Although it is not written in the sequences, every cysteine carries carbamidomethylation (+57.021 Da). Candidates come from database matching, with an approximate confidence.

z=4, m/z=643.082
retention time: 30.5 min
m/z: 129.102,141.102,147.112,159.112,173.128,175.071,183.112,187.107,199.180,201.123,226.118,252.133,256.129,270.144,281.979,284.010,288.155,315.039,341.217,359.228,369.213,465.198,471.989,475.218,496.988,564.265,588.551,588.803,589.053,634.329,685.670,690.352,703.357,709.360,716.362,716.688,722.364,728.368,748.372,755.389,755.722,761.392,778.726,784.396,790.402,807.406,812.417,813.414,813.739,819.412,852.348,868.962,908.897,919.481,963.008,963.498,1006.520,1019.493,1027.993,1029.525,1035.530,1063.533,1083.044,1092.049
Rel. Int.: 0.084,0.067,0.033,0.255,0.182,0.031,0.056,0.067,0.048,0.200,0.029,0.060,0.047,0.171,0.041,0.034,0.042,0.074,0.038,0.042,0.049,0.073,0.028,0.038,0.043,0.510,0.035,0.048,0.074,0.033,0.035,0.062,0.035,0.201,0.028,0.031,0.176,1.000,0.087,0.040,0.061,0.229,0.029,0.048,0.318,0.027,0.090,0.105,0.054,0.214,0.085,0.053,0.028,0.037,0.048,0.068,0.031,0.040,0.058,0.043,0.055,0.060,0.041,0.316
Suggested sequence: LSSVGGGSSTIKYTTTSSSSRKSYK [0.99]
Formula: C108H181N31O41; Monoisotopic mass: 2568.3031 Da; Explained intensity: 63%; Bonds covered: 14 of 24; Measured neutral mass: 2568.299 Da; Residues the ladder does not order: Y13-T16, S17-Y24
Fragment annotation:
m/z 129.10: y1-H2O+
m/z 147.11: y1+
m/z 159.11: internal-SV-CO
m/z 173.13: a2+
m/z 175.07: internal-SS
m/z 183.11: b2-H2O+
m/z 187.11: internal-SV
m/z 201.12: b2+
m/z 270.14: b3-H2O+
m/z 288.16: b3+
m/z 369.21: b4-H2O+
m/z 690.35: y19+++
m/z 709.36: y20+++
m/z 728.37: y21+++
m/z 748.37: y13++
m/z 761.39: y22+++
m/z 790.40: y23+++
m/z 812.42: y14++
m/z 819.41: y24+++
m/z 868.96: y15++
m/z 919.48: y16++
m/z 963.01: y17++
m/z 1006.52: y18++
m/z 1029.53: y9+
m/z 1063.53: y20++
m/z 1083.04: y21-H2O++
m/z 1092.05: y21++

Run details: The sample was sourced from Homo sapiens. Fragmentation = HCD.